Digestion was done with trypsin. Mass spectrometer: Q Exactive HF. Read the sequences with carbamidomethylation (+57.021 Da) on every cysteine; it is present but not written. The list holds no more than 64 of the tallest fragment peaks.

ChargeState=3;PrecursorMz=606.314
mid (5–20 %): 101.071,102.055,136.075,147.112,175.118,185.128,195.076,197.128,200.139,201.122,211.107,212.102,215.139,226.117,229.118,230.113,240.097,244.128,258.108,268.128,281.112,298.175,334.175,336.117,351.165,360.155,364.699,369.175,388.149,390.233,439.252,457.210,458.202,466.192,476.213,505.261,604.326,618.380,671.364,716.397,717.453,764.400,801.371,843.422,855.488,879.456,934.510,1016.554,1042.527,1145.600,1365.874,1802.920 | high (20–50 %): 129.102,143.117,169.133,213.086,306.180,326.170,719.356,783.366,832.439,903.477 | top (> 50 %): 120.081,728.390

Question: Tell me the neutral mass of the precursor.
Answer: 1815.920 Da, found by subtracting 1.00728 from the m/z and multiplying the difference by 3.

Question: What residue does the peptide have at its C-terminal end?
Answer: It is lysine (K).

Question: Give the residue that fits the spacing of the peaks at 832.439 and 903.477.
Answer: The gap is 71.038, which matches alanine (A), residue mass 71.037.

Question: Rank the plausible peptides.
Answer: QEFAPVELAIDVDKDK
Match confidence: firm, 99%

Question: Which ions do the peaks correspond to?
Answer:
m/z 120.081: Imm-F
m/z 326.170: int(PVE)
m/z 832.439: y(7)
m/z 719.356: y(6)
m/z 129.102: y(1)-H2O
m/z 903.477: y(8)
m/z 783.366: b(7)-H2O
m/z 671.364: y(12)^2+
m/z 388.149: b(3)-NH3
m/z 102.055: Imm-E
m/z 390.233: y(3)
m/z 801.371: b(7)
m/z 1016.554: y(9)
m/z 101.071: a(1)
m/z 1145.600: y(10)
m/z 439.252: int(PVEL)
m/z 505.261: y(4)
m/z 604.326: y(5)
m/z 458.202: b(4)-H2O
m/z 244.128: y(2)-H2O
m/z 230.113: a(2)
m/z 147.112: y(1)
m/z 476.213: b(4)
m/z 258.108: b(2)
m/z 240.097: b(2)-H2O

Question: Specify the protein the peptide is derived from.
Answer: Titin-like isoform X3 (LOC116288075, A0A6P8HDK5, Actinia tenebrosa), residues 4004 to 4019.